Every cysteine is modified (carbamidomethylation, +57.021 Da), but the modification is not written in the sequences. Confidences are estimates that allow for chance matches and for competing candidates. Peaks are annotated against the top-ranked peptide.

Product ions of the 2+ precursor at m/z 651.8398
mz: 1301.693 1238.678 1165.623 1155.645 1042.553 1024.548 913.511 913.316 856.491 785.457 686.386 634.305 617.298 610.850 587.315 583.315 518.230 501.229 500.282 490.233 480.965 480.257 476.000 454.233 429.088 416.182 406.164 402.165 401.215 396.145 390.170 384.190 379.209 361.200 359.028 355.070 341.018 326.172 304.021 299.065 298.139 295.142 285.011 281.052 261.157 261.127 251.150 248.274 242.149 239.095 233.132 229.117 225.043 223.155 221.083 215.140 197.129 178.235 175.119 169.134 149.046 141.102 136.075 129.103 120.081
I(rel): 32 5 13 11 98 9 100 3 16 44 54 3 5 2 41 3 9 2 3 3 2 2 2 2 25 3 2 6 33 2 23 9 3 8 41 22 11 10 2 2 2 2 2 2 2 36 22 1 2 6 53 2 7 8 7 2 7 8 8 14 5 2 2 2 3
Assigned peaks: 175.119 is y1, 401.215 is y3, 500.282 is y4, 587.315 is y5, 686.386 is y6, 785.457 is y7, 856.491 is y8, 913.511 is y9, 1042.553 is y10, 1155.645 is y11, 261.127 is b2, 390.170 is b3, 518.230 is b5, 617.298 is b6, 384.190 is y3-NH3, 1024.548 is y10-H2O, 197.129 is b2-CH4SO, 326.172 is b3-CH4SO, 454.233 is b5-CH4SO, 233.132 is a2, 490.233 is a5
Interpretation: M[Oxidation]LEGAVVSVPER
Confidence: very high
PTMs: oxidation on M1 | Elemental formula: C55H95N15O19S | Backbone bonds with an ion: 10 of 11 | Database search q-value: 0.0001 | Residues the ladder does not order: P10-E11

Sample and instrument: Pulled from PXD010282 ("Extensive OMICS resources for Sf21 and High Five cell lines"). Species in the dataset: Spodoptera frugiperda and Trichoplusia ni. Sample conditions: strain: High Five; material: cells; extract: tryptic peptides, high pH reversed-phase prefractionated; method: MaxQuant Andromeda peak list, HCD FTMS. Cleavage enzyme: trypsin. The peak lists were processed by MaxQuant, which moves fragments of known charge to their 1+ m/z.